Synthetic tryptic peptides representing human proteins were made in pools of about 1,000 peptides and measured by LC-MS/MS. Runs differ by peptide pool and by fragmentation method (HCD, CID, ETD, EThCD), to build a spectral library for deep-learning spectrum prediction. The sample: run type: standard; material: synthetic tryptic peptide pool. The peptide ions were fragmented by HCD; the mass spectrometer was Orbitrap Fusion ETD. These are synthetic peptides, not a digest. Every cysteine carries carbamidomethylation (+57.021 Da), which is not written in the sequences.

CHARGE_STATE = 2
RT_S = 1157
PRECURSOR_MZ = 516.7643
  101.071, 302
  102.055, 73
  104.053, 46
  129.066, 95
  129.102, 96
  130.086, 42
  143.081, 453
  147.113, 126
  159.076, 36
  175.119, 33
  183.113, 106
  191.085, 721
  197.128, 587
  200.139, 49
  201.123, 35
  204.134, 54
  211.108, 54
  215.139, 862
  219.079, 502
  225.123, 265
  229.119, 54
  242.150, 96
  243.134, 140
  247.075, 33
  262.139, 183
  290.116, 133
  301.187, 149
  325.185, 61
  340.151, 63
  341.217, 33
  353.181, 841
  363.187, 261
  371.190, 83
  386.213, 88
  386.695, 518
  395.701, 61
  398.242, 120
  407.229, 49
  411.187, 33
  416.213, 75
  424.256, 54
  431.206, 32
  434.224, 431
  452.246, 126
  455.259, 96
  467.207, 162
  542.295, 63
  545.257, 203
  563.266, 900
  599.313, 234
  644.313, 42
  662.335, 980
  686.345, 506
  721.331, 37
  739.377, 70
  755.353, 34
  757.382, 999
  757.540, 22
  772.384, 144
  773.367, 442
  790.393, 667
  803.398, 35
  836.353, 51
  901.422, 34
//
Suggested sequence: EIQVEATDK (99%)
Modifications: none
Mass error: +0.5 ppm
Share of listed intensity explained: 58%
Cleavages seen: 8 of 8
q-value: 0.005
Specificity: one end was not made by the enzyme
Stretches of unproven order: none
Peak identities: 662.335 = y6, 563.266 = y5, 215.139 = a2, 353.181 = b3-H2O, 790.393 = y7, 386.695 = y7-H2O^2, 773.367 = y7-NH3, 434.224 = y4, 101.071 = imm Q, 225.123 = b2-H2O, 363.187 = y3, 545.257 = y5-H2O, 262.139 = y2, 772.384 = y7-H2O, 243.134 = b2, 147.113 = y1, 452.246 = y8^2, 242.150 = int IQ, 129.102 = y1-H2O, 371.190 = b3, 416.213 = y4-H2O, 102.055 = a1, 395.701 = y7^2, 229.119 = int VE, 211.108 = int VE-H2O, 130.086 = y1-NH3, 201.123 = int VE-CO, 341.217 = int IQV